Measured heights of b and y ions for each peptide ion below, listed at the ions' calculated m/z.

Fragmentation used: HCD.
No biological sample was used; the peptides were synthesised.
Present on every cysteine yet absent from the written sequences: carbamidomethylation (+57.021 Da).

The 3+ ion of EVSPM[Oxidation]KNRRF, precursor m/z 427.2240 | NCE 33
MZ 229.118, intensity 6, assignment b2
MZ 296.669, intensity 4, assignment y4++
MZ 360.717, intensity 21, assignment y5++
MZ 434.235, intensity 20, assignment y6++
MZ 482.761, intensity 77, assignment y7++
MZ 526.277, intensity 100, assignment y8++
MZ 575.811, intensity 14, assignment y9++

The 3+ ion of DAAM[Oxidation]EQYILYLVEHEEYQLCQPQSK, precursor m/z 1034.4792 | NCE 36
MZ 147.113, intensity 5, assignment y1
MZ 187.071, intensity 48, assignment b2
MZ 234.145, intensity 18, assignment y2
MZ 258.108, intensity 69, assignment b3
MZ 362.203, intensity 5, assignment y3
MZ 405.144, intensity 41, assignment b4
MZ 459.256, intensity 100, assignment y4
MZ 534.186, intensity 8, assignment b5
MZ 587.315, intensity 6, assignment y5
MZ 662.245, intensity 5, assignment b6
MZ 747.345, intensity 15, assignment y6
MZ 773.851, intensity 8, assignment y12++
MZ 825.308, intensity 5, assignment b7
MZ 838.373, intensity 3, assignment y13++
MZ 860.429, intensity 11, assignment y7
MZ 887.907, intensity 4, assignment y14++
MZ 938.392, intensity 2, assignment b8
MZ 944.449, intensity 5, assignment y15++
MZ 988.488, intensity 5, assignment y8
MZ 1025.981, intensity 8, assignment y16++
MZ 1051.476, intensity 1, assignment b9
MZ 1082.523, intensity 9, assignment y17++
MZ 1139.065, intensity 5, assignment y18++
MZ 1151.551, intensity 6, assignment y9
MZ 1220.596, intensity 6, assignment y19++
MZ 1280.594, intensity 4, assignment y10
MZ 1284.626, intensity 2, assignment y20++
MZ 1349.147, intensity 3, assignment y21++
MZ 1409.637, intensity 2, assignment y11

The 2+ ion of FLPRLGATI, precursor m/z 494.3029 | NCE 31
MZ 132.102, intensity 6, assignment y1
MZ 261.160, intensity 6, assignment b2
MZ 364.227, intensity 4, assignment y7++
MZ 420.769, intensity 1, assignment y8++
MZ 474.292, intensity 1, assignment y5
MZ 514.314, intensity 1, assignment b4
MZ 627.398, intensity 1, assignment b5
MZ 630.393, intensity 1, assignment y6
MZ 684.419, intensity 1, assignment b6
MZ 727.446, intensity 100, assignment y7
MZ 755.456, intensity 5, assignment b7
MZ 840.530, intensity 2, assignment y8
MZ 856.504, intensity 4, assignment b8

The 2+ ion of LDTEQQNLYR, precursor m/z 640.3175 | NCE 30
MZ 175.119, intensity 68, assignment y1
MZ 229.118, intensity 69, assignment b2
MZ 330.166, intensity 30, assignment b3
MZ 338.182, intensity 51, assignment y2
MZ 451.266, intensity 25, assignment y3
MZ 459.209, intensity 14, assignment b4
MZ 526.262, intensity 24, assignment y8++
MZ 565.309, intensity 52, assignment y4
MZ 587.267, intensity 19, assignment b5
MZ 693.368, intensity 71, assignment y5
MZ 715.326, intensity 11, assignment b6
MZ 821.426, intensity 100, assignment y6
MZ 950.469, intensity 29, assignment y7
MZ 1051.517, intensity 47, assignment y8
MZ 1166.544, intensity 33, assignment y9

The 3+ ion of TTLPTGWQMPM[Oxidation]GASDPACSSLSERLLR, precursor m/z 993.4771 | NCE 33
MZ 175.119, intensity 11, assignment y1
MZ 203.103, intensity 12, assignment b2
MZ 288.203, intensity 1, assignment y2
MZ 401.287, intensity 1, assignment y3
MZ 487.293, intensity 1, assignment y8++
MZ 530.809, intensity 1, assignment y9++
MZ 557.388, intensity 2, assignment y4
MZ 610.824, intensity 1, assignment y10++
MZ 646.343, intensity 1, assignment y11++
MZ 694.869, intensity 100, assignment y12++
MZ 795.899, intensity 3, assignment y14++
MZ 831.417, intensity 2, assignment y15++
MZ 859.928, intensity 5, assignment y16++
MZ 885.446, intensity 1, assignment b8
MZ 933.446, intensity 1, assignment y17++
MZ 981.972, intensity 30, assignment y18++
MZ 1016.487, intensity 6, assignment b9
MZ 1047.492, intensity 8, assignment y19++
MZ 1111.522, intensity 5, assignment y20++
MZ 1204.561, intensity 3, assignment y21++
MZ 1233.072, intensity 3, assignment y22++
MZ 1283.596, intensity 2, assignment y23++
MZ 1332.122, intensity 9, assignment y24++
MZ 1388.731, intensity 19, assignment y12

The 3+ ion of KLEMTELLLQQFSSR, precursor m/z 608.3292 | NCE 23
MZ 175.119, intensity 2, assignment y1
MZ 262.151, intensity 9, assignment y2
MZ 312.659, intensity 7, assignment y5++
MZ 349.183, intensity 22, assignment y3
MZ 366.683, intensity 1, assignment b6++
MZ 376.688, intensity 19, assignment y6++
MZ 423.225, intensity 13, assignment b7++
MZ 433.230, intensity 25, assignment y7++
MZ 479.768, intensity 32, assignment b8++
MZ 489.772, intensity 7, assignment y8++
MZ 496.251, intensity 57, assignment y4
MZ 502.269, intensity 2, assignment b4
MZ 536.310, intensity 19, assignment b9++
MZ 546.314, intensity 1, assignment y9++
MZ 600.339, intensity 10, assignment b10++
MZ 603.317, intensity 3, assignment b5
MZ 624.310, intensity 76, assignment y5
MZ 664.368, intensity 13, assignment b11++
MZ 732.360, intensity 22, assignment b6
MZ 737.902, intensity 4, assignment b12++
MZ 752.369, intensity 88, assignment y6
MZ 781.418, intensity 2, assignment b13++
MZ 845.444, intensity 66, assignment b7
MZ 865.453, intensity 38, assignment y7
MZ 958.528, intensity 100, assignment b8
MZ 978.537, intensity 6, assignment y8
MZ 1071.612, intensity 28, assignment b9
MZ 1199.670, intensity 6, assignment b10

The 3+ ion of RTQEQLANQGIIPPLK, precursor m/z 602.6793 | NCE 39
MZ 147.113, intensity 37, assignment y1
MZ 260.197, intensity 8, assignment y2
MZ 284.197, intensity 3, assignment y5++
MZ 322.162, intensity 5, assignment b5++
MZ 357.250, intensity 21, assignment y3
MZ 378.704, intensity 3, assignment b6++
MZ 386.215, intensity 10, assignment b3
MZ 454.302, intensity 100, assignment y4
MZ 471.244, intensity 3, assignment b8++
MZ 515.257, intensity 25, assignment b4
MZ 563.784, intensity 5, assignment b10++
MZ 643.316, intensity 45, assignment b5
MZ 737.492, intensity 11, assignment y7
MZ 756.400, intensity 22, assignment b6
MZ 827.437, intensity 16, assignment b7
MZ 941.480, intensity 10, assignment b8
MZ 1126.560, intensity 6, assignment b10

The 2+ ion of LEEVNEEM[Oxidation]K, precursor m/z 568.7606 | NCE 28
MZ 147.113, intensity 7, assignment y1
MZ 243.134, intensity 83, assignment b2
MZ 294.148, intensity 9, assignment y2
MZ 372.177, intensity 30, assignment b3
MZ 383.176, intensity 2, assignment y6++
MZ 423.191, intensity 7, assignment y3
MZ 447.697, intensity 4, assignment y7++
MZ 471.245, intensity 6, assignment b4
MZ 512.219, intensity 5, assignment y8++
MZ 552.233, intensity 8, assignment y4
MZ 666.276, intensity 40, assignment y5
MZ 765.345, intensity 32, assignment y6
MZ 894.387, intensity 100, assignment y7
MZ 1023.430, intensity 22, assignment y8

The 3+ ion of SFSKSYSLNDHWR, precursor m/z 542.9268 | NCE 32
MZ 175.119, intensity 24, assignment y1
MZ 235.108, intensity 49, assignment b2
MZ 249.632, intensity 23, assignment y3++
MZ 307.146, intensity 9, assignment y4++
MZ 361.198, intensity 50, assignment y2
MZ 364.167, intensity 11, assignment y5++
MZ 464.225, intensity 15, assignment y7++
MZ 498.257, intensity 69, assignment y3
MZ 537.267, intensity 13, assignment b5
MZ 545.757, intensity 8, assignment y8++
MZ 589.273, intensity 98, assignment y9++
MZ 613.284, intensity 42, assignment y4
MZ 653.320, intensity 39, assignment y10++
MZ 696.836, intensity 100, assignment y11++
MZ 727.327, intensity 70, assignment y5
MZ 787.362, intensity 13, assignment b7
MZ 840.411, intensity 28, assignment y6
MZ 927.443, intensity 49, assignment y7
MZ 1090.506, intensity 31, assignment y8
MZ 1177.538, intensity 48, assignment y9

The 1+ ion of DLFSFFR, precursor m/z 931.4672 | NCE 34
MZ 175.119, intensity 71, assignment y1
MZ 229.118, intensity 28, assignment b2
MZ 322.187, intensity 8, assignment y2
MZ 376.187, intensity 27, assignment b3
MZ 463.219, intensity 21, assignment b4
MZ 469.256, intensity 7, assignment y3
MZ 556.288, intensity 9, assignment y4
MZ 610.287, intensity 5, assignment b5
MZ 703.356, intensity 5, assignment y5
MZ 816.440, intensity 100, assignment y6

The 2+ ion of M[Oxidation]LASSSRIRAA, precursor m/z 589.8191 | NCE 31
MZ 161.092, intensity 27, assignment y2
MZ 261.127, intensity 100, assignment b2
MZ 317.193, intensity 19, assignment y3
MZ 332.164, intensity 78, assignment b3
MZ 430.277, intensity 24, assignment y4
MZ 459.759, intensity 37, assignment y9++
MZ 509.777, intensity 79, assignment b9++
MZ 516.301, intensity 25, assignment y10++
MZ 545.295, intensity 33, assignment b10++
MZ 749.361, intensity 66, assignment b7
MZ 918.512, intensity 61, assignment y9